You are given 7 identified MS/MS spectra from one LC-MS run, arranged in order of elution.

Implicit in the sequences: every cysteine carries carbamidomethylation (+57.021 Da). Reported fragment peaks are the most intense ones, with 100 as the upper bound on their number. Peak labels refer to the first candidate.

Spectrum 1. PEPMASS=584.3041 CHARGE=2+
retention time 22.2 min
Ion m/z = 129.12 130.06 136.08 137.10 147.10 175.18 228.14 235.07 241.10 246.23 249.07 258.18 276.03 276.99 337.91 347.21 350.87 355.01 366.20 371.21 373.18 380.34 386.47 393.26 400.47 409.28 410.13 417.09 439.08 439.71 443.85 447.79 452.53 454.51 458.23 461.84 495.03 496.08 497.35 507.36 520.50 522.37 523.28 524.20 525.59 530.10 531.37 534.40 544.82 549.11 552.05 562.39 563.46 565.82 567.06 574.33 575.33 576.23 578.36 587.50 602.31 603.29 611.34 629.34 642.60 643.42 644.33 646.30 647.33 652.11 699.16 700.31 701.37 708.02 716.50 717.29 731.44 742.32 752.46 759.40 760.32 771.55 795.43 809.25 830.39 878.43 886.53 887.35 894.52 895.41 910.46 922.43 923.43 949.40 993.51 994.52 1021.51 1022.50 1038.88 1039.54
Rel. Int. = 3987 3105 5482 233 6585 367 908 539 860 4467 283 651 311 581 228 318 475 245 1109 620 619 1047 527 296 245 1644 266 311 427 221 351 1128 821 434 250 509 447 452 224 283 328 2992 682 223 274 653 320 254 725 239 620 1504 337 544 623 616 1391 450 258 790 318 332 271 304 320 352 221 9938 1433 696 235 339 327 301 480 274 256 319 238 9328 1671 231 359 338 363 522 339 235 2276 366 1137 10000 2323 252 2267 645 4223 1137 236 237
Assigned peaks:
| m/z | ion |
|---|---|
| 147.10 | y1 |
| 246.23 | y2 |
| 409.28 | y3 |
| 522.37 | y4 |
| 795.43 | y7 |
| 910.46 | y8 |
| 258.18 | b2 |
| 373.18 | b3 |
| 531.37 | b5 |
| 646.30 | b6 |
| 759.40 | b7 |
| 380.34 | b7^2 |
| 922.43 | b8 |
| 1021.51 | b9 |
| 129.12 | y1-H2O |
| 228.14 | y2-H2O |
| 241.10 | b2-NH3 |
| 629.34 | b6-NH3 |
| 742.32 | b7-NH3 |
| 731.44 | a7 |
| 993.51 | a9 |
| 575.33 | prec-H2O^2 |
| 136.08 | immonium Y |
| 410.13 | y3 iso1 |
| 523.28 | y4 iso1 |
| 647.33 | b6 iso1 |
| 760.32 | b7 iso1 |
| 923.43 | b8 iso1 |
| 1022.50 | b9 iso1 |
What it could be:
- TRDGTDIYVK: very strong

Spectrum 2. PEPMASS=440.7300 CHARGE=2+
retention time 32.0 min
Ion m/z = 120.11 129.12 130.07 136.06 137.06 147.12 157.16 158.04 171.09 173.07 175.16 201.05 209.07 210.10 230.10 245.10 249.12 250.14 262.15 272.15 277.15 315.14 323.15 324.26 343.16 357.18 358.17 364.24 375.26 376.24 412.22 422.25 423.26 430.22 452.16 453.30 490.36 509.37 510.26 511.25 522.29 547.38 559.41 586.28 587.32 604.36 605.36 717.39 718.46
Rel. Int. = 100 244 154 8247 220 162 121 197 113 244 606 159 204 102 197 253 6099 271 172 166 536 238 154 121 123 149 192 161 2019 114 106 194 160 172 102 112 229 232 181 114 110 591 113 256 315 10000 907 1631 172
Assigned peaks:
| m/z | ion |
|---|---|
| 175.16 | y1 |
| 375.26 | y3 |
| 490.36 | y4 |
| 547.38 | y5 |
| 604.36 | y6 |
| 717.39 | y7 |
| 277.15 | b2 |
| 245.10 | y2-NH3 |
| 586.28 | y6-H2O |
| 587.32 | y6-NH3 |
| 249.12 | a2 |
| 376.24 | y3 iso1 |
| 605.36 | y6 iso1 |
| 718.46 | y7 iso1 |
What it could be:
- YLGGDLSR: very strong

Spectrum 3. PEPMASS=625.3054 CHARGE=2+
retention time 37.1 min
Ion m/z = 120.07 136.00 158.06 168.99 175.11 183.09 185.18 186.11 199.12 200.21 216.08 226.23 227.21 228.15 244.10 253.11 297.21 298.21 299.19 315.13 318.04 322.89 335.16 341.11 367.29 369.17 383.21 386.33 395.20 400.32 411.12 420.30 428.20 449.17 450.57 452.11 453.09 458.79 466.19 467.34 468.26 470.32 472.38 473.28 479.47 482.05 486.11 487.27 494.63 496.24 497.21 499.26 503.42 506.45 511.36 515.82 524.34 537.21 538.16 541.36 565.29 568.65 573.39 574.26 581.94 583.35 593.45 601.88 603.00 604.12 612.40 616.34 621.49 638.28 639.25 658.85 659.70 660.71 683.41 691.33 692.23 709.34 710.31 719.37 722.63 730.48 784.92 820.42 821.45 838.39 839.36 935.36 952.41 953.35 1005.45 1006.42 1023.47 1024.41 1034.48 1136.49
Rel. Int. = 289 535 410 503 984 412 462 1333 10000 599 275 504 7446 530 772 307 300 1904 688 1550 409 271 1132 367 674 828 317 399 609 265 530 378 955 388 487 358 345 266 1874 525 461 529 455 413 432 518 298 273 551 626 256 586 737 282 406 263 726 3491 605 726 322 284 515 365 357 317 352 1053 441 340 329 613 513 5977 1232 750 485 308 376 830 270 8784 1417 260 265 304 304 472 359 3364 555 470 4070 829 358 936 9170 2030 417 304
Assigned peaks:
| m/z | ion |
|---|---|
| 175.11 | y1 |
| 335.16 | y2 |
| 466.19 | y3 |
| 537.21 | y4 |
| 638.28 | y5 |
| 709.34 | y6 |
| 838.39 | y7 |
| 952.41 | y8 |
| 1023.47 | y9 |
| 1136.49 | y10 |
| 227.21 | b2 |
| 298.21 | b3 |
| 541.36 | b5 |
| 612.40 | b6 |
| 158.06 | y1-NH3 |
| 449.17 | y3-NH3 |
| 691.33 | y6-H2O |
| 820.42 | y7-H2O |
| 935.36 | y8-NH3 |
| 1005.45 | y9-H2O |
| 1006.42 | y9-NH3 |
| 395.20 | b4-NH3 |
| 524.34 | b5-NH3 |
| 199.12 | a2 |
| 467.34 | y3 iso1 |
| 538.16 | y4 iso1 |
| 639.25 | y5 iso1 |
| 710.31 | y6 iso1 |
| 839.36 | y7 iso1 |
| 953.35 | y8 iso1 |
| 1024.41 | y9 iso1 |
What it could be:
- ILANEATAMCR: very strong

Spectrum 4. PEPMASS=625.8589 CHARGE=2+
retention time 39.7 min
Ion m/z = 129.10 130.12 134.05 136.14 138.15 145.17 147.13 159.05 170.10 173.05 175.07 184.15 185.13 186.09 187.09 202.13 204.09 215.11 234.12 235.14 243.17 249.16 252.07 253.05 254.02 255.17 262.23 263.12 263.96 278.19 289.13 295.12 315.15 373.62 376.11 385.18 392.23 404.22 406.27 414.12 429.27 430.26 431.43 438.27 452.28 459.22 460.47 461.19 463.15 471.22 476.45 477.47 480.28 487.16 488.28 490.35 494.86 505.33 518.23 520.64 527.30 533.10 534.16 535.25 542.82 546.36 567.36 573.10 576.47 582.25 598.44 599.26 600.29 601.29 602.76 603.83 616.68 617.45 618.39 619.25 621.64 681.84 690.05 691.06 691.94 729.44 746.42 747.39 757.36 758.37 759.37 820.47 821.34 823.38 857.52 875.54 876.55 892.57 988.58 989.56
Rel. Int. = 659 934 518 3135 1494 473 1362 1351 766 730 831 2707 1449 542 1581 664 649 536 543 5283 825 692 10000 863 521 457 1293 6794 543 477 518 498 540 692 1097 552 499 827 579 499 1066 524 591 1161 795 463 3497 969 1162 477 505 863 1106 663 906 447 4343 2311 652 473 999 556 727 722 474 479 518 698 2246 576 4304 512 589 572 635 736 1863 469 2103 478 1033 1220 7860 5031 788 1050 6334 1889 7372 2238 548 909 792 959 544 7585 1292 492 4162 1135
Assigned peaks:
| m/z | ion |
|---|---|
| 147.13 | y1 |
| 404.22 | y3 |
| 618.39 | y5 |
| 746.42 | y7 |
| 875.54 | y8 |
| 438.27 | y8^2 |
| 988.58 | y9 |
| 494.86 | y9^2 |
| 576.47 | y10^2 |
| 263.12 | b2 |
| 376.11 | b3 |
| 129.10 | y1-H2O |
| 130.12 | y1-NH3 |
| 857.52 | y8-H2O |
| 235.14 | a2 |
| 488.28 | y4-NH3 or b4-NH3 |
| 505.33 | y4 or b4 |
| 136.14 | immonium Y |
| 619.25 | y5 iso1 |
| 747.39 | y7 iso1 |
| 876.55 | y8 iso1 |
| 989.56 | y9 iso1 |
What it could be:
- VYIEGALTTRK: very strong

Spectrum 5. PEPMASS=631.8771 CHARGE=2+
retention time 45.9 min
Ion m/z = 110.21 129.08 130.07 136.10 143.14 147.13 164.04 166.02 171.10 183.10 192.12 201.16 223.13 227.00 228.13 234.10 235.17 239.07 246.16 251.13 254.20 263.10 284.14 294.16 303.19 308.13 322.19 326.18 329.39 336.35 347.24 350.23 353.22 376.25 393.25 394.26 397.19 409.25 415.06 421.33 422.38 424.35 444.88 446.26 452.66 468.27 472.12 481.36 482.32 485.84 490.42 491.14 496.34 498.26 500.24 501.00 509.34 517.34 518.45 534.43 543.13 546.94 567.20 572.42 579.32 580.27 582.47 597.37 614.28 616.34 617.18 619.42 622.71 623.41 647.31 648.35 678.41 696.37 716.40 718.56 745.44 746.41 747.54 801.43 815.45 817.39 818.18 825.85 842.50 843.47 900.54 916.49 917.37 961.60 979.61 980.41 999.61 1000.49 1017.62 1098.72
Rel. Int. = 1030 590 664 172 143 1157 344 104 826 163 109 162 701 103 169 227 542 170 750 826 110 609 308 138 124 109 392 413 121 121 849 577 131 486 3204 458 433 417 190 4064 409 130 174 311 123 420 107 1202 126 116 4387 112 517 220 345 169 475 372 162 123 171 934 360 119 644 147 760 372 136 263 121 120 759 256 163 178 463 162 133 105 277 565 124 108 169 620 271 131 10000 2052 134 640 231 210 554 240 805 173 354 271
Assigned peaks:
| m/z | ion |
|---|---|
| 147.13 | y1 |
| 246.16 | y2 |
| 347.24 | y3 |
| 446.26 | y4 |
| 517.34 | y5 |
| 616.34 | y6 |
| 745.44 | y7 |
| 842.50 | y8 |
| 979.61 | y9 |
| 490.42 | y9^2 |
| 546.94 | y10^2 |
| 582.47 | y11^2 |
| 171.10 | b2 |
| 284.14 | b3 |
| 421.33 | b4 |
| 746.41 | b7 |
| 817.39 | b8 |
| 916.49 | b9 |
| 1017.62 | b10 |
| 129.08 | y1-H2O |
| 130.07 | y1-NH3 |
| 961.60 | y9-H2O |
| 481.36 | y9-H2O^2 |
| 999.61 | b10-H2O |
| 1098.72 | b11-H2O |
| 393.25 | a4 |
| 110.21 | immonium H |
| 422.38 | b4 iso1 |
| 518.45 | y5 iso1 |
| 617.18 | y6 iso1 |
| 747.54 | b7 iso1 |
| 843.47 | y8 iso1 |
| 917.37 | b9 iso1 |
| 980.41 | y9 iso1 |
| 1000.49 | b10-H2O iso1 |
What it could be:
- VALHPEVAVTVK: very strong

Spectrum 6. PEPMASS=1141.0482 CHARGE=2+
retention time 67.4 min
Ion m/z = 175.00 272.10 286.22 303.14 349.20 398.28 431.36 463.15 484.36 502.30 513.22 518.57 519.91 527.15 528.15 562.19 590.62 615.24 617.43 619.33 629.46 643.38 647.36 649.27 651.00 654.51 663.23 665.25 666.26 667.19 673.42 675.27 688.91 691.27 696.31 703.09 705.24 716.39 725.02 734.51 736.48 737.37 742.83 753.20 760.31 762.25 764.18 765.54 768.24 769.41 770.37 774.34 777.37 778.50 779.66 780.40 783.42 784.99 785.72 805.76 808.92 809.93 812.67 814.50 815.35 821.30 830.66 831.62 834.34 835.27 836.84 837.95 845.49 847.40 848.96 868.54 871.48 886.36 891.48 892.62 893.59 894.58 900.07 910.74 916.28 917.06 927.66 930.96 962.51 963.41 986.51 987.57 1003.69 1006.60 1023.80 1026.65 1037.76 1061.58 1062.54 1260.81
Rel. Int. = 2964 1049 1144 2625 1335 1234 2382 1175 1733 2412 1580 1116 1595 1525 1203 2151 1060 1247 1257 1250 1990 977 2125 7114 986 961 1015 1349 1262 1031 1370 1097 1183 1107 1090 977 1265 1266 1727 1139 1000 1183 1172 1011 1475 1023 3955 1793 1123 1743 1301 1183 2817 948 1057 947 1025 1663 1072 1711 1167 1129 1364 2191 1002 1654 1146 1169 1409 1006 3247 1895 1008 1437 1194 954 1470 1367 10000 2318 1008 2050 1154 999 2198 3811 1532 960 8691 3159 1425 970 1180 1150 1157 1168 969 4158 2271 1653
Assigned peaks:
| m/z | ion |
|---|---|
| 175.00 | y1 |
| 303.14 | y2 |
| 431.36 | y3 |
| 562.19 | y4 |
| 649.27 | y5 |
| 777.37 | y7 |
| 834.34 | y8 |
| 891.48 | y9 |
| 962.51 | y10 |
| 1061.58 | y11 |
| 1260.81 | y13 |
| 286.22 | b3 |
| 502.30 | b5 |
| 665.25 | b6 |
| 484.36 | b5-H2O |
| 647.36 | b6-H2O |
| 760.31 | b7-H2O or y7-NH3 |
| 892.62 | y9 iso1 |
| 963.41 | y10 iso1 |
| 1062.54 | y11 iso1 |
What it could be:
- LATTDYLDGAAQVAGGGASMQQR: very strong

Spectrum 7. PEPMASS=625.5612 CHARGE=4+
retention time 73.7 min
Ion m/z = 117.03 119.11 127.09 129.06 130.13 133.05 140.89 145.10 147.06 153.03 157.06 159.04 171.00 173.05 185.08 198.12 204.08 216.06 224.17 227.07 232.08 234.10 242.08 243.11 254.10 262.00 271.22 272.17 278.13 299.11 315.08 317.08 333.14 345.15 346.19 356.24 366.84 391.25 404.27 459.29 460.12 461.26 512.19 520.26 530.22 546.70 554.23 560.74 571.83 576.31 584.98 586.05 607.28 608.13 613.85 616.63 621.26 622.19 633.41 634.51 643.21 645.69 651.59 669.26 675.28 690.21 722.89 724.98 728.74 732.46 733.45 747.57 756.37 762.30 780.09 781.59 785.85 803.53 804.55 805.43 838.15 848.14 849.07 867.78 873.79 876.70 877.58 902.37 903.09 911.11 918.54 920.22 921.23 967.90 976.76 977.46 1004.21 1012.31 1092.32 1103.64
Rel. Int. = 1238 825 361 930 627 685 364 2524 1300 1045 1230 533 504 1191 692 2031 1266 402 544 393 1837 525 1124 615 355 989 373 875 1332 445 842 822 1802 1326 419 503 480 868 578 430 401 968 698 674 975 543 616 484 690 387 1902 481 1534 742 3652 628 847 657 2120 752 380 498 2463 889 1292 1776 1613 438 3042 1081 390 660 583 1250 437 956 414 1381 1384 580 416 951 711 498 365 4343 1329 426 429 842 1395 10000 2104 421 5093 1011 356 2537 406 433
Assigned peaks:
| m/z | ion |
|---|---|
| 147.06 | y1 |
| 278.13 | y2 |
| 391.25 | y3 |
| 633.41 | y5 |
| 732.46 | y6 |
| 803.53 | y7 |
| 918.54 | y8 |
| 1103.64 | y10 |
| 747.57 | y13^2 |
| 804.55 | y14^2 |
| 848.14 | y15^2 |
| 876.70 | y16^2 |
| 584.98 | y16^3 |
| 920.22 | y17^2 |
| 613.85 | y17^3 |
| 976.76 | y18^2 |
| 651.59 | y18^3 |
| 1012.31 | y19^2 |
| 675.28 | y19^3 |
| 1092.32 | y20^2 |
| 728.74 | y20^3 |
| 762.30 | y21^3 |
| 145.10 | b2 |
| 216.06 | b3 |
| 911.11 | y17-H2O^2 |
| 127.09 | b2-H2O |
| 198.12 | b3-H2O |
| 530.22 | b6-H2O |
| 117.03 | a2 |
| 317.08 | b4 or y5^2 |
| 621.26 | prec-H2O^4 |
| 634.51 | y5 iso1 |
| 733.45 | y6 iso1 |
What it could be:
- GSATCALSGSNDKFGKDAVLELMK: very strong

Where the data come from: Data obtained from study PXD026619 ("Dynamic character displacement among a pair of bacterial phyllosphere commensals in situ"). Species listed for the study: Rhizobium sp. Leaf68 and Sphingomonas sp. Leaf257. Digestion of the proteins employed trypsin. MS instrument: Orbitrap Fusion | fragmentation: HCD. Low-resolution MS/MS; allow 0.5 m/z on fragment masses.